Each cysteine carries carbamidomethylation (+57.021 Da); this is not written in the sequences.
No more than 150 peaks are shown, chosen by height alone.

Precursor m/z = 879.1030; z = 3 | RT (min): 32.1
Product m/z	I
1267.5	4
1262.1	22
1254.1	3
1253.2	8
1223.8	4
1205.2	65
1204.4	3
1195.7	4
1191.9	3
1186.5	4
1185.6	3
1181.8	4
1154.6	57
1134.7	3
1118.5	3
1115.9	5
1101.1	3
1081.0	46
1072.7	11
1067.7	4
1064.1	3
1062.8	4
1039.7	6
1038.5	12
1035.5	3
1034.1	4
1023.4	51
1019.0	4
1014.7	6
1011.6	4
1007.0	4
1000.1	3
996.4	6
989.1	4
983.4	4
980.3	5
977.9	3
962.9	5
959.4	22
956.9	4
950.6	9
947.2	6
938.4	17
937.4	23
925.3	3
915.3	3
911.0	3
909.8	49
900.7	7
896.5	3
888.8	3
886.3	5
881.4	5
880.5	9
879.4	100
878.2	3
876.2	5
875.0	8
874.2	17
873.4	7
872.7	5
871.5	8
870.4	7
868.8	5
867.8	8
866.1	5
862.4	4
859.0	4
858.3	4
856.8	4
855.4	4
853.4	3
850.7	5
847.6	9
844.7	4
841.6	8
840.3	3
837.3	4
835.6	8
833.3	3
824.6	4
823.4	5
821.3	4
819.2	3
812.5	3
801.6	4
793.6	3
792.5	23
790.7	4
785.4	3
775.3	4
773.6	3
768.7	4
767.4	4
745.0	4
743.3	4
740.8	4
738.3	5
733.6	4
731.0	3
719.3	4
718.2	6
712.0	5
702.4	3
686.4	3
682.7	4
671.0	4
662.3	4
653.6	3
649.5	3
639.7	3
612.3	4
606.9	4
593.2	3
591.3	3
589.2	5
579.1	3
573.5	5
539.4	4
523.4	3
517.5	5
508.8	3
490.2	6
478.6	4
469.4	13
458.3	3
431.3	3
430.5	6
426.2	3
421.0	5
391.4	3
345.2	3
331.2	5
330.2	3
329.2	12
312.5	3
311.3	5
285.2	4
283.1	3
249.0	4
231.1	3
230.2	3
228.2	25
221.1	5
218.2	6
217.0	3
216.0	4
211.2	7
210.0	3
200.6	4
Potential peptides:
1. INTFDQVAYRNQFTPCYSVLAK: 0.99
Mods: only the fixed ones; Molecular formula: C119H179N31O35S; Share of listed intensity explained: 32%; Cleavages seen: 15 of 21; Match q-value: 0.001; Species: Caenorhabditis elegans; Measured neutral mass: 2634.287 Da; Residues whose order the peaks leave open: I1-N2, R10-Q12, C16-S18, A21-K22
Ion assignments: 218.2 [y2 +AK] | 331.2 [y3 +L] | 430.5 [y4 +V] | 840.3 [y7 +CYS] | 937.4 [y8 +P] | 469.4 [y8++] | 1038.5 [y9 +T] | 1185.6 [y10 +F] | 792.5 [y13++ +RNQ] | 874.2 [y14++ +Y] | 909.8 [y15++ +A] | 959.4 [y16++ +V] | 1023.4 [y17++ +Q] | 1081.0 [y18++ +D] | 228.2 [b2 +IN] | 329.2 [b3 +T] | 591.3 [b5 +FD] | 823.4 [y7-NH3] | 211.2 [b2-NH3] | 871.5 [b8-H2O] | 873.4 [parent-H2O+++] | 938.4 [y8 13C]

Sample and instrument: The biological material was derived from Caenorhabditis elegans. Recorded for this sample: strain: N2; genotype: wild type; material: whole worms; time: young adult; extract: amyloid enrichment (water-recovered, NaCl-precipitated insoluble fraction). The sample was digested using trypsin. Acquired on Orbitrap Fusion Lumos with HCD. Fragment masses are of low resolution, good to about 0.5 m/z.